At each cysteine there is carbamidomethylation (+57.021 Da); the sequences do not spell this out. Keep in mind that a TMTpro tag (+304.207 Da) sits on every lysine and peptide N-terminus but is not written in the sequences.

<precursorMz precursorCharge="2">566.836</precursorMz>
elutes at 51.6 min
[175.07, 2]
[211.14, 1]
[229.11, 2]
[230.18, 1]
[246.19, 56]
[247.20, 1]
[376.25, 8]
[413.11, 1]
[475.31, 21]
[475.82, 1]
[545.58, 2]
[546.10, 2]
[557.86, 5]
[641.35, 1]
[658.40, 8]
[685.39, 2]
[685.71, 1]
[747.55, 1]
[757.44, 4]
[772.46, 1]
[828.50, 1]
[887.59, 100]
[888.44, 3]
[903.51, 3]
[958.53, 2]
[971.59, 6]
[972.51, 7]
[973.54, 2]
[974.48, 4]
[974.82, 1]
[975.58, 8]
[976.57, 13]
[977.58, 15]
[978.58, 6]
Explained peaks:
b6: 887.59
y2: 246.19
b2: 475.31
b1: 376.25
y6: 658.40
parent-H2O^2: 557.86
y7: 757.44
b6 iso1: 888.44
b7: 958.53
y2-NH3: 229.11
b5: 772.46
Possible identities:
#1 AVPLSDAR (0.99)
Modifications: only the fixed ones
Intensity explained: 72%
Bonds covered: 5 of 7
Protein's organism: Streptomyces formicae

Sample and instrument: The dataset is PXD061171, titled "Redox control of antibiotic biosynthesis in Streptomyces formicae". Biological source: Streptomyces formicae. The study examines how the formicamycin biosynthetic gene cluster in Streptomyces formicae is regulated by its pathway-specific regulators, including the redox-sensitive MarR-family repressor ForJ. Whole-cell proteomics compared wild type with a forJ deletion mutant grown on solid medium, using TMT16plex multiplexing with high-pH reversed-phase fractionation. Recorded for this sample: material: whole-cell biomass; medium: SFM agar; time: 5 days growth. The protein sample was treated with trypsin for digestion. Mass spectrometer: Orbitrap Eclipse. Fragmentation method: CID. Low-resolution MS/MS; allow 0.5 m/z on fragment masses.